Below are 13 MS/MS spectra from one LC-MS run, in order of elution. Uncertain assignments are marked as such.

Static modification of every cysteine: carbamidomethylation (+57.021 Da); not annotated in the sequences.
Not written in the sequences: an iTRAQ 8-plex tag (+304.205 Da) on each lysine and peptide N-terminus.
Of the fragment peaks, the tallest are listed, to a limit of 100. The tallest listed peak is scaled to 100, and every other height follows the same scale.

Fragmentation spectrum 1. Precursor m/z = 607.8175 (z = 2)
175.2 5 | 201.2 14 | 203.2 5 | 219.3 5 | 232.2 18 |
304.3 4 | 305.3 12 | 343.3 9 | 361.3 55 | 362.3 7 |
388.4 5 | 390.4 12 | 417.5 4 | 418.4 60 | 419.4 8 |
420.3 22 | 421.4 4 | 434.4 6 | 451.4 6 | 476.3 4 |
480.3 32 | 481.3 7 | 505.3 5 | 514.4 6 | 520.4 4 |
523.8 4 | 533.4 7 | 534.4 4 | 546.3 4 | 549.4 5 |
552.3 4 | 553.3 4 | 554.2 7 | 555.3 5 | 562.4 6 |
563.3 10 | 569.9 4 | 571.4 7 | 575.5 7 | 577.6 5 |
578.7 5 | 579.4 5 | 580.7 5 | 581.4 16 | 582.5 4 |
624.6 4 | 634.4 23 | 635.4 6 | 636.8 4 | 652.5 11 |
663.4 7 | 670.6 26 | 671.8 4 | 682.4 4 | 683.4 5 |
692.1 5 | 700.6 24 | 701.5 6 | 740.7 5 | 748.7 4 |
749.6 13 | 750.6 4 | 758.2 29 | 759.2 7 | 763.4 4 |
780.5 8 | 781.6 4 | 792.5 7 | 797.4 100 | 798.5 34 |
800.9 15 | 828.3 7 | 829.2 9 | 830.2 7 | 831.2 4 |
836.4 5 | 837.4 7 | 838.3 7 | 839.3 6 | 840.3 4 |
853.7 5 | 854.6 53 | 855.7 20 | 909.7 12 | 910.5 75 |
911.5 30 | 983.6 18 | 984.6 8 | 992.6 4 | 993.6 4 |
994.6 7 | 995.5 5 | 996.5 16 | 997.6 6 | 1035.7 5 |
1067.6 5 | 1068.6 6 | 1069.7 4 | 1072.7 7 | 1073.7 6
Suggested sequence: IYASDEGR
Match confidence: high, 95%
Identified fragments:
- y7, 797.4
- b1, 418.4
- y3, 361.3
- b5, 854.6
- y7 isotope, 798.5
- y6, 634.4
- b5 isotope, 855.7
- y2, 232.2
- b6, 983.6
- b2, 581.4
- a1, 390.4
- b3, 652.5
- y5, 563.3
- y3-18, 343.3
- y7-17, 780.5
- b1 isotope, 419.4
- b6 isotope, 984.6
- y3 isotope, 362.3
- y6 isotope, 635.4
- y1, 175.2
- y4, 476.3
- b2 isotope, 582.5
- y7-17 isotope, 781.6
- y5-17, 546.3
- a3, 624.6

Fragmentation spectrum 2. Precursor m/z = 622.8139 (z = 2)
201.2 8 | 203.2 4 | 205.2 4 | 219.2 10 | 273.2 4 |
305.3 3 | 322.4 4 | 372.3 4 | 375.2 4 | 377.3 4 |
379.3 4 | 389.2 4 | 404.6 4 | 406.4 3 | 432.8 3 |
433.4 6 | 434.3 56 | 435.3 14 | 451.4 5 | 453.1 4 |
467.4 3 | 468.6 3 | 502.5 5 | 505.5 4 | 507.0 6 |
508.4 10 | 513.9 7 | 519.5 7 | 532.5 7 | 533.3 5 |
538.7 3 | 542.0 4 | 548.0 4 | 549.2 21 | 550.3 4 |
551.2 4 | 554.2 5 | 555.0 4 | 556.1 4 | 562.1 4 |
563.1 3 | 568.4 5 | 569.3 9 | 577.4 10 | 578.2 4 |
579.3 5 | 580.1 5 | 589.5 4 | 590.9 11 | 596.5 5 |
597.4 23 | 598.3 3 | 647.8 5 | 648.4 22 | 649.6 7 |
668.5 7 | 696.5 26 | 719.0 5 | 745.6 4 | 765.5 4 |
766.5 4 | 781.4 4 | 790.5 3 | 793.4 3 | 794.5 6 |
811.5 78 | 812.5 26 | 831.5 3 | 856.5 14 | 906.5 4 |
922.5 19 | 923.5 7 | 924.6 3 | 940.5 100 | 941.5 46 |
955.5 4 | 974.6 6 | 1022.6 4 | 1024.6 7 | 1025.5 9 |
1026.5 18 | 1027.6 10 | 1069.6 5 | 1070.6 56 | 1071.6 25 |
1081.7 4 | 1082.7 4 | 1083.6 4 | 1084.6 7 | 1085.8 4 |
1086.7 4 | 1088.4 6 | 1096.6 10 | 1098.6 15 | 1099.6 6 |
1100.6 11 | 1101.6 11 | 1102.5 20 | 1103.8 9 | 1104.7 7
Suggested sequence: EYVCVDR
Match confidence: high, 90%
Identified fragments:
- y6, 811.5
- b1, 434.3
- b6, 1070.6
- y6 isotope, 812.5
- b3, 696.5
- b6 isotope, 1071.6
- b2, 597.4
- y5, 648.4
- y4, 549.2
- b4, 856.5
- b1 isotope, 435.3
- a2, 569.3
- y3, 389.2
- b5, 955.5
- y4 isotope, 550.3
- y3-17, 372.3
- b2 isotope, 598.3
- y6-18, 793.4

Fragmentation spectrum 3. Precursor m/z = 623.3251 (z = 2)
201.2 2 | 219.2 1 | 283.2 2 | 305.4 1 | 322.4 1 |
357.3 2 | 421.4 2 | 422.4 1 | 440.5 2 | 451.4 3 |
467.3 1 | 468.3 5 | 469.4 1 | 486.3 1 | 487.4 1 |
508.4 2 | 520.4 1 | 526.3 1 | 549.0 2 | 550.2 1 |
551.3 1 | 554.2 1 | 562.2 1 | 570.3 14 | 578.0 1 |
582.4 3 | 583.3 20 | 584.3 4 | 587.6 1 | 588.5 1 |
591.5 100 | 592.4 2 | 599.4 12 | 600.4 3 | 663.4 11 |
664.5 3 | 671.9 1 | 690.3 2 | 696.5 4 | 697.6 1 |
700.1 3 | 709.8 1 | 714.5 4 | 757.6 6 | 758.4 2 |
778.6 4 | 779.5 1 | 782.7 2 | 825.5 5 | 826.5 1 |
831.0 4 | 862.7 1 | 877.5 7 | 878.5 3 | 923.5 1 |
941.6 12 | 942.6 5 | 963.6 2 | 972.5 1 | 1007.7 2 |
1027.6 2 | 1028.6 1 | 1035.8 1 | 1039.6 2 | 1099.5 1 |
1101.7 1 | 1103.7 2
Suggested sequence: YDLEM[Oxidation]VR
Match confidence: moderate, 75%
Other possibilities: anything else (very low, 25%)
Identified fragments:
- b2, 583.3
- y5, 663.4
- b4, 825.5
- b1, 468.3
- b3, 696.5
- b2 isotope, 584.3
- y5 isotope, 664.5
- b3 isotope, 697.6
- b4 isotope, 826.5
- b1 isotope, 469.4

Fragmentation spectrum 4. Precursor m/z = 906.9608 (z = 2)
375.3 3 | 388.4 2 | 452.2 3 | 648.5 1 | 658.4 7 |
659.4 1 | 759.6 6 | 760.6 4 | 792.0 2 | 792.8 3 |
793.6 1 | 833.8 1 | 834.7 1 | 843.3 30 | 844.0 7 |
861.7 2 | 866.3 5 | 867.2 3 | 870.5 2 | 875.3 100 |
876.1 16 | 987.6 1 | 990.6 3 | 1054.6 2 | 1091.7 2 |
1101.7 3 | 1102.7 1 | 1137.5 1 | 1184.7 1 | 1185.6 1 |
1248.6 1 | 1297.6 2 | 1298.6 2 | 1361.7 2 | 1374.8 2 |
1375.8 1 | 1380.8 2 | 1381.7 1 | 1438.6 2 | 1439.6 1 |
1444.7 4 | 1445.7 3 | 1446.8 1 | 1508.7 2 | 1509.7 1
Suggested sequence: M[Oxidation]LM[Oxidation]NVETPADVTR
Match confidence: high, 90%
Identified fragments:
- y6, 658.4
- y7, 759.6
- y3, 375.3
- b1, 452.2
- y10, 1101.7
- y8-18, 870.5
- b6, 1054.6
- y6 isotope, 659.4
- y10 isotope, 1102.7

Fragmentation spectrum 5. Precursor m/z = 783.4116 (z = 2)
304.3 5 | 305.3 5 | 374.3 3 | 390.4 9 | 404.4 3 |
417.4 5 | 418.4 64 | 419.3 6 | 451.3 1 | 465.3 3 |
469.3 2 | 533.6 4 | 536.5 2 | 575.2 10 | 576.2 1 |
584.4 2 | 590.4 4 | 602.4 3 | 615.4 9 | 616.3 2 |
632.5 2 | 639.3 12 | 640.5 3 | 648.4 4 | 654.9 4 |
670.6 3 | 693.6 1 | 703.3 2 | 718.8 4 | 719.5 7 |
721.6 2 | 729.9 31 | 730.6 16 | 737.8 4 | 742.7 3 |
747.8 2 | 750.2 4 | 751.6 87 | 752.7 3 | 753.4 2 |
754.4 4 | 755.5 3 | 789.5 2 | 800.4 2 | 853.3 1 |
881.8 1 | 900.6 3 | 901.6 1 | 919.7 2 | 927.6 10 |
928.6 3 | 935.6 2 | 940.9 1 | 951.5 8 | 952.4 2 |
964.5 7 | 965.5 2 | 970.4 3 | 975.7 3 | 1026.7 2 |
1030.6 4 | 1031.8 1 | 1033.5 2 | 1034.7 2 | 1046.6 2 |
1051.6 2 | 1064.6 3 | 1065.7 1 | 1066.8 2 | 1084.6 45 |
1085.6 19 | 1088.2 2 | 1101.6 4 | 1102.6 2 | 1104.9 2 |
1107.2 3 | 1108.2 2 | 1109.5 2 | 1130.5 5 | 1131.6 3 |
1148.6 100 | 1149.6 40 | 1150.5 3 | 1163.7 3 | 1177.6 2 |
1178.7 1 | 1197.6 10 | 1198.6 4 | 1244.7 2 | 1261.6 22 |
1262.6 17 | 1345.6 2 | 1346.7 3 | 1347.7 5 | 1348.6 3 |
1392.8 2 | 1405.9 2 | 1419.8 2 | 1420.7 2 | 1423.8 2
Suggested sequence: LPSPLDM[Oxidation]TSER
Match confidence: low, 50%
Other possibilities: anything else (low, 50%)
Identified fragments:
- y10, 1148.6
- b1, 418.4
- y10 isotope, 1149.6
- y5, 639.3
- y10^2+, 575.2
- b6, 927.6
- a1, 390.4
- y8, 964.5
- b1 isotope, 419.3
- y10-18, 1130.5
- y2, 304.3
- y6, 754.4
- b3, 602.4
- b6 isotope, 928.6
- y5 isotope, 640.5
- y8 isotope, 965.5
- y9-18, 1033.5
- y9-18 isotope, 1034.7

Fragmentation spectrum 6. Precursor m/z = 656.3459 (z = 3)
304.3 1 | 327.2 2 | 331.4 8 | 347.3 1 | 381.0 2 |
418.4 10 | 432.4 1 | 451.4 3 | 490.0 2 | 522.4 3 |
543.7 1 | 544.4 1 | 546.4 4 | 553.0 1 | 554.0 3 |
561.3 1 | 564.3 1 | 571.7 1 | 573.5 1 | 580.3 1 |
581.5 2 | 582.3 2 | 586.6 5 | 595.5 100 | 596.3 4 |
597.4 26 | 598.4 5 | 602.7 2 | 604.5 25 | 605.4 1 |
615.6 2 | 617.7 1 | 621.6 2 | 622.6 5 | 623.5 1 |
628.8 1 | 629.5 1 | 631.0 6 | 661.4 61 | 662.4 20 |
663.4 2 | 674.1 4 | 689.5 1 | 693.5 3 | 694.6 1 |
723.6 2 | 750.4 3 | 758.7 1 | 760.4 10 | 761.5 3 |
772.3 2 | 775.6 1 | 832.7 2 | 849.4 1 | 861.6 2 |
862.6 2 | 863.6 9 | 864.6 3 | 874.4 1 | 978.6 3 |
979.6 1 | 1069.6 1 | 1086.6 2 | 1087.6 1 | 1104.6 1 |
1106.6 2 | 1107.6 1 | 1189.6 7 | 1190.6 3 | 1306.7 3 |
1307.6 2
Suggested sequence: IQM[Oxidation]GIDQTVPLM[Oxidation]ER
Match confidence: very high, 99%
Identified fragments:
- b8-18^2+, 595.5
- y5, 661.4
- b8^2+, 604.5
- y5 isotope, 662.4
- b1, 418.4
- y6, 760.4
- b5, 863.6
- y5^2+, 331.4
- b8-18, 1189.6
- b2, 546.4
- b4, 750.4
- b9, 1306.7
- b6, 978.6
- y6 isotope, 761.5
- b5 isotope, 864.6
- b7^2+, 554.0
- y7, 861.6
- y9-18, 1086.6
- b9 isotope, 1307.6
- y9-18 isotope, 1087.6
- b6 isotope, 979.6

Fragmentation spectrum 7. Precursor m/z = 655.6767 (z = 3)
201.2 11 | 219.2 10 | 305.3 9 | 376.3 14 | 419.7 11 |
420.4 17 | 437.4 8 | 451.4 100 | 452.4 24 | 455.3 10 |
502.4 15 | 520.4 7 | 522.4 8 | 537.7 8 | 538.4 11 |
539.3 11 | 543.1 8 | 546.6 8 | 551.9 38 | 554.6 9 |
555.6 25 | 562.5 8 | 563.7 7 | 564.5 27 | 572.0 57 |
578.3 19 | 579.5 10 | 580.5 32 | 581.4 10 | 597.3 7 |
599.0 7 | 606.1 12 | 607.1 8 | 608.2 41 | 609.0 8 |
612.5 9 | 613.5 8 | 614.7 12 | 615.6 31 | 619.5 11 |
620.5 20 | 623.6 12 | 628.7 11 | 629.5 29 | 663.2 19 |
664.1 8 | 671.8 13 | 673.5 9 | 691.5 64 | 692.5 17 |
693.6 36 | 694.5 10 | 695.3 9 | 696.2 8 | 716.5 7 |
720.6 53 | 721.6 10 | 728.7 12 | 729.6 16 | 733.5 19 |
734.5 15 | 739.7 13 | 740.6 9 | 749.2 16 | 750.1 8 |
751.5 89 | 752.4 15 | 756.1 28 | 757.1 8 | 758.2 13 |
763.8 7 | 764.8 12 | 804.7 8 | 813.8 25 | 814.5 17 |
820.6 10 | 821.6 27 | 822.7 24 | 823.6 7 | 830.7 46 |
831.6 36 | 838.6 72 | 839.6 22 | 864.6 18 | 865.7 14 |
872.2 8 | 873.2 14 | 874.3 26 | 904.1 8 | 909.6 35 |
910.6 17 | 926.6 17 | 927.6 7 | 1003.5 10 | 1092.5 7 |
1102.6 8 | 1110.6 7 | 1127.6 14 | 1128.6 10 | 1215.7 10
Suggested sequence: no confident match

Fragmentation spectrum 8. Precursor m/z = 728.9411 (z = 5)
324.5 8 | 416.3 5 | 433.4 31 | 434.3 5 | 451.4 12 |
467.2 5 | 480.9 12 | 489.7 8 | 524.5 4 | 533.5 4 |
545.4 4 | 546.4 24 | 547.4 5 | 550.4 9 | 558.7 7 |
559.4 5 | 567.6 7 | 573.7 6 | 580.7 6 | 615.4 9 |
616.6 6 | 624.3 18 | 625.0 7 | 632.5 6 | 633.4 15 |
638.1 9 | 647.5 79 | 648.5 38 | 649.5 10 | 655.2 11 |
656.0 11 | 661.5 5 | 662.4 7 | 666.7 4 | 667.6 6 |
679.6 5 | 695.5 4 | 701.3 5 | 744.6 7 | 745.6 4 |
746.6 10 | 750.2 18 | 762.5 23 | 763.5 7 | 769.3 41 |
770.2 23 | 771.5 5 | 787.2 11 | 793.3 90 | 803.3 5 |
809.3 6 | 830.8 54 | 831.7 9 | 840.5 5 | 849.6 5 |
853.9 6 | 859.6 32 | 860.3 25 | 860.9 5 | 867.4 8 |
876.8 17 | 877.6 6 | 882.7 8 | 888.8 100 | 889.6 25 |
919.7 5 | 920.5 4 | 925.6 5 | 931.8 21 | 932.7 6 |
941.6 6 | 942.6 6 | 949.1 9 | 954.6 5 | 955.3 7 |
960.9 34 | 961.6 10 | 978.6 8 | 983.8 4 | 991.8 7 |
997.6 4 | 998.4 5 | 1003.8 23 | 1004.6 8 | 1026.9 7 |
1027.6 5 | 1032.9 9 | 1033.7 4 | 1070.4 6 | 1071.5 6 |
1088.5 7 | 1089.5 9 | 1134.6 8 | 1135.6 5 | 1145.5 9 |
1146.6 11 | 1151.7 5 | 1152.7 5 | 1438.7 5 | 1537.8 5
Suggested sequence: QLSESESSLEM[Oxidation]DDERYFNEM[Oxidation]SAQGLRPR
Match confidence: high, 90%
Identified fragments:
- y22^3+, 888.8
- y20^3+, 830.8
- y24^3+, 960.9
- y21^3+, 859.6
- b1, 433.4
- b2, 546.4
- b4, 762.5
- y25^3+, 1003.8
- y23^3+, 931.8
- y15^3+, 624.3
- b3, 633.4
- y26^3+, 1032.9
- b3-18, 615.4
- y11^2+, 638.1
- b8-18, 1134.6
- b6, 978.6
- b4-18, 744.6
- b4 isotope, 763.5
- b2 isotope, 547.4
- b1 isotope, 434.3
- b5, 849.6
- b4-18 isotope, 745.6

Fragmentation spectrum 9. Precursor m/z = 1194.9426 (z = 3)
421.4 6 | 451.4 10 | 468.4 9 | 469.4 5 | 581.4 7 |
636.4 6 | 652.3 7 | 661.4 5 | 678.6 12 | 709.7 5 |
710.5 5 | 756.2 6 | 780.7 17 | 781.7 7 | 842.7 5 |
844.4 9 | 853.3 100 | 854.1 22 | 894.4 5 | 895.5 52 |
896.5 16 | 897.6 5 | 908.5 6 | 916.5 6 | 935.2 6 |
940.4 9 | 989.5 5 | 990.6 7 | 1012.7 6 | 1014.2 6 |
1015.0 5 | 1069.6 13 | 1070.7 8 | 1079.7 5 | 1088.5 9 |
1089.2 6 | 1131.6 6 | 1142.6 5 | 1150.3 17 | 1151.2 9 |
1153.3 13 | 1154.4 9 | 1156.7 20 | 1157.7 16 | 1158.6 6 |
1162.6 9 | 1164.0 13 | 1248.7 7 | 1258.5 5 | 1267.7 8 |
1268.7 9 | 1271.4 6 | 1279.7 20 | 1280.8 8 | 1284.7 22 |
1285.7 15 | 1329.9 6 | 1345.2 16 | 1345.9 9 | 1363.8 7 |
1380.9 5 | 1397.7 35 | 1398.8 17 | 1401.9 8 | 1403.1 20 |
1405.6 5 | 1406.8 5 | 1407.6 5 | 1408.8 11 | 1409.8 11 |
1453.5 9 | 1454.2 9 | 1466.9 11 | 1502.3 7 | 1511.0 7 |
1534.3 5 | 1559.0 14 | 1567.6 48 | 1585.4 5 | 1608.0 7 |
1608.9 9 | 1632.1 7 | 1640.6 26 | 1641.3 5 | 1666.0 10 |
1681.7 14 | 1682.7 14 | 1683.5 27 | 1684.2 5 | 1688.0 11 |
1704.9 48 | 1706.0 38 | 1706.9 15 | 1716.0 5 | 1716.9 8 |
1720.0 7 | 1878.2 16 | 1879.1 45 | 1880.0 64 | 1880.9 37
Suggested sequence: YLAGADPSTVEM[Oxidation]CYPPIIQSGGNYNLK
Match confidence: very high, 99%
Identified fragments:
- y13^2+, 853.3
- b6, 895.5
- y13, 1704.9
- y13 isotope, 1706.0
- y10, 1397.7
- y9, 1284.7
- y8, 1156.7
- b10, 1279.7
- y10 isotope, 1398.8
- b18^2+, 1150.3
- b6 isotope, 896.5
- y8 isotope, 1157.7
- y9 isotope, 1285.7
- y7, 1069.6
- y13-17, 1688.0
- b11, 1408.8
- b11 isotope, 1409.8
- y1, 451.4
- b9-18, 1162.6
- y16^2+, 1088.5
- b24^2+, 1453.5
- b1, 468.4
- b14^2+, 940.4
- b10 isotope, 1280.8
- y9-17, 1267.7
- y7 isotope, 1070.7
- b3, 652.3
- b2, 581.4
- y12, 1608.0
- y11, 1511.0
- b20-18^2+, 1248.7
- y4^2+, 421.4
- y6, 1012.7
- y3-17, 661.4

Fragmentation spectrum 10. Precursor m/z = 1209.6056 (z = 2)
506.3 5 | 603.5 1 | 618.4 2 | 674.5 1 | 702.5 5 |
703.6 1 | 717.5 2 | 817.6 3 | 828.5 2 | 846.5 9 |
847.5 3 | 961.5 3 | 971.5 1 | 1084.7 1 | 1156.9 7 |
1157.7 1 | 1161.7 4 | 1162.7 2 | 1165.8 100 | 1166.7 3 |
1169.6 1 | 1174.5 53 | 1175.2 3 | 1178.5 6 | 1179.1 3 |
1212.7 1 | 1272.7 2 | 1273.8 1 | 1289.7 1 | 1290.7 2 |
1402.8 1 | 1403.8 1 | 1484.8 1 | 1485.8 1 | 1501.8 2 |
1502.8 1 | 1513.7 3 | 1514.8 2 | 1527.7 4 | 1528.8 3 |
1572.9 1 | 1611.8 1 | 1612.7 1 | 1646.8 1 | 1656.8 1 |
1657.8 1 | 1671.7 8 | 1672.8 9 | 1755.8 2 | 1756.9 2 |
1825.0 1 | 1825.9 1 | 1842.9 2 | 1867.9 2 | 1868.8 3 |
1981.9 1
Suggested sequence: no confident match

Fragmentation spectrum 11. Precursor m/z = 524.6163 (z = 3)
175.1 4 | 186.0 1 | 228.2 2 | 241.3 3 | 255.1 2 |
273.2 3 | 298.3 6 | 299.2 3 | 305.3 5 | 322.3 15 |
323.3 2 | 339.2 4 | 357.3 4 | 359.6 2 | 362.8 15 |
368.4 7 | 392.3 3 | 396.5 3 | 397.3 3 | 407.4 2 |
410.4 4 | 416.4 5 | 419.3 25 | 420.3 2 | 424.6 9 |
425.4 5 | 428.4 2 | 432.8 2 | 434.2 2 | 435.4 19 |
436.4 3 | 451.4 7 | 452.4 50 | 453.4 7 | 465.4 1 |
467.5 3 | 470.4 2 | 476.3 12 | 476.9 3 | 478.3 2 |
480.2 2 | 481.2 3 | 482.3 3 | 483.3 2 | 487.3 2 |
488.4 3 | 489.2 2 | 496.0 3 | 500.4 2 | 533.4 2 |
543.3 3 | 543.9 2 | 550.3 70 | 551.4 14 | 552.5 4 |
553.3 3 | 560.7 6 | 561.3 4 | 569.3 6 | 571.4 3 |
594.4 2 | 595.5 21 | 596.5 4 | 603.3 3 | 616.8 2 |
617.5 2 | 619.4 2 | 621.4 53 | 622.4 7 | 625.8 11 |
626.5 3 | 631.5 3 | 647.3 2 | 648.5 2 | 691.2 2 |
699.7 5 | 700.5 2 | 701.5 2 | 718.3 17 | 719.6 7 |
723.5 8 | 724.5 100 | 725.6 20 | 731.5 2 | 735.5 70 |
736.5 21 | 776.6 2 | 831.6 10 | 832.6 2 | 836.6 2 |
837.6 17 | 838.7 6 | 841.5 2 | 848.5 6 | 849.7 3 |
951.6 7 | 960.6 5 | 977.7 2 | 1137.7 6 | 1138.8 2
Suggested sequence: EYQEVALYPR
Match confidence: low, 50%
Other possibilities: NSPGGMFVRRF (very low, 10%); anything else (low, 40%)
More than one peptide fits the precursor and some of the fragments.
Identified fragments, taking the likeliest candidate:
- y3, 435.4
- y6, 718.3
- b4-17, 837.6
- y7^2+, 424.6
- b7, 1137.7
- b4-17 isotope, 838.7
- y1, 175.1
- y8^2+, 488.4
- y3 isotope, 436.4

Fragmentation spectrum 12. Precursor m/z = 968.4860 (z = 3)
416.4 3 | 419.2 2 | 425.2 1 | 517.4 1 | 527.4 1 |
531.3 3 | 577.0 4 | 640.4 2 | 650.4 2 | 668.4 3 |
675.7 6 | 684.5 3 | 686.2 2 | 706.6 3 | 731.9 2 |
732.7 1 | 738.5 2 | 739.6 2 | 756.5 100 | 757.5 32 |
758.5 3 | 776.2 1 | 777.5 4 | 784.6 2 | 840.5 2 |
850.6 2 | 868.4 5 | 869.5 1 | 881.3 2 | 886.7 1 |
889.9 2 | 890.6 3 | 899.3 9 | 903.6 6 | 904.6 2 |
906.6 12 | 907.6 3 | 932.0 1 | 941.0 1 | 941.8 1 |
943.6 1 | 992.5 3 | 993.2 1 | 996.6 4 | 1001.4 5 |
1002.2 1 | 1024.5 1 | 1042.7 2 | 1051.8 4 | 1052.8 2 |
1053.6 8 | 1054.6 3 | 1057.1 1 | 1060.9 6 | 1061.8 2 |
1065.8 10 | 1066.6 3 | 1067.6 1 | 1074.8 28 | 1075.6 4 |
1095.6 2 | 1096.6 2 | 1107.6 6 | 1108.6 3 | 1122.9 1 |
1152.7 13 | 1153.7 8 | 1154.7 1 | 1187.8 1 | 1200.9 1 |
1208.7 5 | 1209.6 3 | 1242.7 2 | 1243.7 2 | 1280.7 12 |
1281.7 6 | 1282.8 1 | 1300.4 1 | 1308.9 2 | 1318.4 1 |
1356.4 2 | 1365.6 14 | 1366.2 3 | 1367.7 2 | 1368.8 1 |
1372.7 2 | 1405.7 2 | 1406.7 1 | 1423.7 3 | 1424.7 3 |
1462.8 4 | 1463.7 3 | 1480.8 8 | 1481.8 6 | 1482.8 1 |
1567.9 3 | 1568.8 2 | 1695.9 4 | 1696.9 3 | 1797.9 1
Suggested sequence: NSSLAEFVQSLSQTM[Oxidation]GFPQDQIR
Match confidence: very high, 99%
Identified fragments:
- y6, 756.5
- y6 isotope, 757.5
- b17^2+, 1074.8
- b22^2+, 1365.6
- b8, 1152.7
- b6, 906.6
- b9, 1280.7
- b17-18^2+, 1065.8
- b14^2+, 899.3
- b8 isotope, 1153.7
- b11, 1480.8
- b7, 1053.6
- y7, 903.6
- y9, 1107.6
- b11 isotope, 1481.8
- b9 isotope, 1281.7
- y10, 1208.7
- b11-18, 1462.8
- b13, 1695.9
- b5, 777.5
- y4, 531.3
- y3, 416.4
- y12, 1423.7
- b6 isotope, 907.6
- y12 isotope, 1424.7
- b11-18 isotope, 1463.7
- y9 isotope, 1108.6
- b4, 706.6
- b7 isotope, 1054.6
- b12, 1567.9
- b13 isotope, 1696.9
- y10 isotope, 1209.6
- y7 isotope, 904.6
- y12-18, 1405.7
- b12^2+, 784.6
- b10, 1367.7
- b21^2+, 1308.9
- b22-18^2+, 1356.4
- b12 isotope, 1568.8
- y12-18 isotope, 1406.7
- b10 isotope, 1368.8

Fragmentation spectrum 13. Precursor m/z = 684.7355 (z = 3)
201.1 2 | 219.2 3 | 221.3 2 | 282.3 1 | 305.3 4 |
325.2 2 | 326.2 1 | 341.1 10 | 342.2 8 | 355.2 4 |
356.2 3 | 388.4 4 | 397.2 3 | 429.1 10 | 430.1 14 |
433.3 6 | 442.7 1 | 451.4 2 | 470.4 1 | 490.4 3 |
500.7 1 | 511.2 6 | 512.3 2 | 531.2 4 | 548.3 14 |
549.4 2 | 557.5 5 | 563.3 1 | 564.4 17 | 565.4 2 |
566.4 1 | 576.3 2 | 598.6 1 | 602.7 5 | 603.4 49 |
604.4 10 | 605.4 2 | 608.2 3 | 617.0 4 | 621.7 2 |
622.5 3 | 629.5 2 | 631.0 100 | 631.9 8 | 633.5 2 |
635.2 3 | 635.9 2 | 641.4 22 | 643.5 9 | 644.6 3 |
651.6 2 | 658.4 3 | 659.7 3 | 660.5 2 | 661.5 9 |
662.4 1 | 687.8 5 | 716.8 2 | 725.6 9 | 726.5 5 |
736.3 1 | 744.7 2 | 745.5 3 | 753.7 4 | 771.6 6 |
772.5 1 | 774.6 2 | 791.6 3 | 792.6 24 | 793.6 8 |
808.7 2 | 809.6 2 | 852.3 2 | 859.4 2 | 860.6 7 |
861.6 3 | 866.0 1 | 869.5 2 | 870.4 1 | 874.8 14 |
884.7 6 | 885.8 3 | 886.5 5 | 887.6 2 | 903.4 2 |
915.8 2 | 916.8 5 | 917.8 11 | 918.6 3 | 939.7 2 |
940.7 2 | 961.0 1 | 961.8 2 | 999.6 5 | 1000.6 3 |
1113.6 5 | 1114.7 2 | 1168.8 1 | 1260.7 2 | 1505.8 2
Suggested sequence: unassigned

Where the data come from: This one is from Rattus rattus. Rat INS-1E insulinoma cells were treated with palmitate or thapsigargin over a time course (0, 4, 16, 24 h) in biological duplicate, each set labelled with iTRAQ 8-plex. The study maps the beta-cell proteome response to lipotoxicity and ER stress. Sample details: material: INS-1E insulinoma cells; strain: INS-1E. The protease here was trypsin. The mass spectrometer used was LTQ Orbitrap Velos, with CID as the fragmentation method. Fragments were measured at unit resolution, so match them within 0.5 m/z.